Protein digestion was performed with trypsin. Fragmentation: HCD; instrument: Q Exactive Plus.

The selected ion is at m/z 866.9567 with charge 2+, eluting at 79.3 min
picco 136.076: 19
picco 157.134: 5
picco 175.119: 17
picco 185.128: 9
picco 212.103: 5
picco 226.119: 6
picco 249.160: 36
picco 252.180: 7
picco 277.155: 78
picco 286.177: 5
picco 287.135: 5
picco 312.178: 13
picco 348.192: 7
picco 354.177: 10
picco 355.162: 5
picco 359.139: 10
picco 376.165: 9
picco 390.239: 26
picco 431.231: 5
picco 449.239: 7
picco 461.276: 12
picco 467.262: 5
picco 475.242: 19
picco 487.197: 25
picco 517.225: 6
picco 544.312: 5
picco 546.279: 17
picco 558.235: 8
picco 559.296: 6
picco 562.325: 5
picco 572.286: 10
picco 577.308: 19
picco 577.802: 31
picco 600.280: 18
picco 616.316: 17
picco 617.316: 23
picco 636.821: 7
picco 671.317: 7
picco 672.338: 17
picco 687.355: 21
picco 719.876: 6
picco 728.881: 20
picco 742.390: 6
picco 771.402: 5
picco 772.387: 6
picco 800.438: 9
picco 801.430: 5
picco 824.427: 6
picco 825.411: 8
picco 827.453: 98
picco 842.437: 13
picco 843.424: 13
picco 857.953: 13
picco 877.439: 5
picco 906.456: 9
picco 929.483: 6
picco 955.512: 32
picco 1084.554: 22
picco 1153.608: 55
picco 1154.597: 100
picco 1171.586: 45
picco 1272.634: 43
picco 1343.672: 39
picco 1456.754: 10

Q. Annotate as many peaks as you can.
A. [(175.119, "y1 +R"), (312.178, "y2 +H"), (475.242, "y3 +Y"), (546.279, "y4 +A"), (617.316, "y5 +A"), (827.453, "y7 +PI"), (955.512, "y8 +Q"), (1084.554, "y9 +E"), (1171.586, "y10 +S"), (1272.634, "y11 +T"), (636.821, "y11^2"), (1343.672, "y12 +A"), (672.338, "y12^2"), (1456.754, "y13 +I"), (728.881, "y13^2"), (277.155, "b2 +YL"), (390.239, "b3 +I"), (461.276, "b4 +A"), (562.325, "b5 +T"), (906.456, "b8 +SEQ"), (719.876, "y13-18^2"), (544.312, "b5-18"), (249.160, "a2"), (857.953, "parent-18^2"), (157.134, "internal IA-28"), (185.128, "internal IA"), (226.119, "internal QP"), (286.177, "internal IAT"), (355.162, "internal EQP"), (136.076, "imm Y")]

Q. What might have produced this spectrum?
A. YLIATSEQPIAAYHR
Confidence in the match: 0.99
Lower-ranked matches: nothing close

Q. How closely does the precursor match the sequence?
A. +2.6 ppm, based on a calculated m/z of 866.9545.